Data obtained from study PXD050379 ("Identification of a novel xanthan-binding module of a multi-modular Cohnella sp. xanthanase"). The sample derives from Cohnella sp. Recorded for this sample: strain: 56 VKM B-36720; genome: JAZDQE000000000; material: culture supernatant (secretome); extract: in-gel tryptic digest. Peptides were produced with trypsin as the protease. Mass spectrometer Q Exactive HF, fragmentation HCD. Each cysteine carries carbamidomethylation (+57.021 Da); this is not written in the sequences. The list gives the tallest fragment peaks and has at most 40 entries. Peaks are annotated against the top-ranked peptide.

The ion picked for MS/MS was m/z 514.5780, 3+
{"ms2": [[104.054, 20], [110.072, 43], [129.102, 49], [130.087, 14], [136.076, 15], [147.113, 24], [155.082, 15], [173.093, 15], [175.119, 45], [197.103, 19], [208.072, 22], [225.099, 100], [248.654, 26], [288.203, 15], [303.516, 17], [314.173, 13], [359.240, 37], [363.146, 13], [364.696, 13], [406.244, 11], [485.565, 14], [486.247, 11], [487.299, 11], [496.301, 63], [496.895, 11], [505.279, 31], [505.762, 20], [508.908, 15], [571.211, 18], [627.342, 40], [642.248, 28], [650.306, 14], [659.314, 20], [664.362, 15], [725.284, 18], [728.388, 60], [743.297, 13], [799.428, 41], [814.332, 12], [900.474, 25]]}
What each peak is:
y1: 175.12
y2: 288.20
y3: 359.24
y4: 496.30
y4 2+: 248.65
y5: 627.34
y5 2+: 314.17
y6: 728.39
y6 2+: 364.70
y7: 799.43
y8: 900.47
y13 2+: 659.31
y14 3+: 485.57
b2: 225.10
b6: 571.21
b7: 642.25
b8: 743.30
b9: 814.33
y13-H2O 2+: 650.31
b8-H2O: 725.28
b8-H2O 2+: 363.15
a2: 197.10
int(AT-H2O): 155.08
int(AT): 173.09
Imm-M: 104.05
Imm-H: 110.07
Suggested sequence: SHGSSDATATMHAIR (prob. 99%)
Modifications: none
Error: +4.5 ppm
Share of listed intensity explained: 74%
Bond coverage: 11 of 14
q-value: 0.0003
From protein: Phosphate acyltransferase (plsX, A0ABT6TI77)
Neutral mass: 1540.712 Da
Order not fixed by the main ion series: G3-D6